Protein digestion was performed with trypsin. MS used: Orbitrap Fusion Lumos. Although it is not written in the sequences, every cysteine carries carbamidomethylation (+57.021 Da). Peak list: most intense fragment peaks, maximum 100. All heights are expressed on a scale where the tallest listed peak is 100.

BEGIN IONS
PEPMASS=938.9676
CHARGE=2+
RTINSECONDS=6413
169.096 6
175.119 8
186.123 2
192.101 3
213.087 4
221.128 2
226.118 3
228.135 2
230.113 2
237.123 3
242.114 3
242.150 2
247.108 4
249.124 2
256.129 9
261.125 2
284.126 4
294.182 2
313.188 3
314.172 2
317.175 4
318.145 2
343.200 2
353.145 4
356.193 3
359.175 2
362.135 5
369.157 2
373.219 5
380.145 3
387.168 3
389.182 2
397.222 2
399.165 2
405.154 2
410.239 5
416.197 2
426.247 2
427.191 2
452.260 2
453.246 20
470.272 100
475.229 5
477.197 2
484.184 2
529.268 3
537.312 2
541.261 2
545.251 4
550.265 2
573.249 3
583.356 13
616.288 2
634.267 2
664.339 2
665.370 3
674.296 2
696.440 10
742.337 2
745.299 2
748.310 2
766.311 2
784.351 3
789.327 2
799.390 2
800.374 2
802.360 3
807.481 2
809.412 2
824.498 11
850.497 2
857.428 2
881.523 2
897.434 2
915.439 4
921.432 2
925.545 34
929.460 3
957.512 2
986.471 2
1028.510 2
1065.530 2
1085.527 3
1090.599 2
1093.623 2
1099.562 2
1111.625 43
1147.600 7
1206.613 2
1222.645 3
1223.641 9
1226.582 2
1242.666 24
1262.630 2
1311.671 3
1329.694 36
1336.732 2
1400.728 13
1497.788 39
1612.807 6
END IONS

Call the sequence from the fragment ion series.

The precursor m/z of 938.9676 at charge 2+ translates to a neutral mass of 1875.921 Da.

For the y series, read from the C-terminus and start from water plus a proton (19.018):
y1 175.119: +156.101 = R
y3 373.219: +198.100 = a gap, perhaps P + T
y4 470.272: +97.053 = P
y5 583.356: +113.084 = L/I
y6 696.440: +113.084 = L/I
y7 824.498: +128.058 = Q
y8 925.545: +101.047 = T
y9 1111.625: +186.080 = W
y10 1242.666: +131.041 = M
y11 1329.694: +87.028 = S
y12 1400.728: +71.034 = A
y13 1497.788: +97.060 = P
y14 1612.807: +115.019 = D
Taking the last y ion from MH+ leaves 264.12 = a gap, perhaps T + Y

For the b series, read from the N-terminus and start from a proton (1.007):
b(n) 380.145: +379.138 = an unread stretch
b(n) 477.197: +97.052 = P
b(n) 766.311: +289.114 = an unread stretch

The steps fix {264.12}DPASMWTQLLP{198.100}R, where a mass stands for residues that they leave open. Any L could be I.

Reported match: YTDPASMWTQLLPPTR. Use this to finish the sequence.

YT accounts for the 264.12 gap (calc. 264.111).
PT accounts for the 198.100 gap (calc. 198.100).
Calculated mass 1875.919 Da; observed 1875.921 Da.

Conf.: high, 99%
Marked peaks: 169.096 = internal PA; 175.119 = y(1); 213.087 = internal DP; 230.113 = internal TQ; 237.123 = a(2); 242.150 = internal QL; 247.108 = b(2)-H2O; 256.129 = internal PAS; 284.126 = internal DPA; 343.200 = internal TQL; 356.193 = y(3)-NH3; 362.135 = b(3)-H2O; 373.219 = y(3); 380.145 = b(3); 387.168 = internal PASM; 452.260 = y(4)-H2O; 453.246 = y(4)-NH3; 470.272 = y(4); 477.197 = b(4); 573.249 = internal PASMW; 583.356 = y(5); 674.296 = internal PASMWT; 696.440 = y(6); 766.311 = b(7); 824.498 = y(7); 857.428 = y(15)++; 925.545 = y(8); 1093.623 = y(9)-H2O; 1111.625 = y(9); 1242.666 = y(10); 1329.694 = y(11); 1400.728 = y(12); 1497.788 = y(13); 1612.807 = y(14)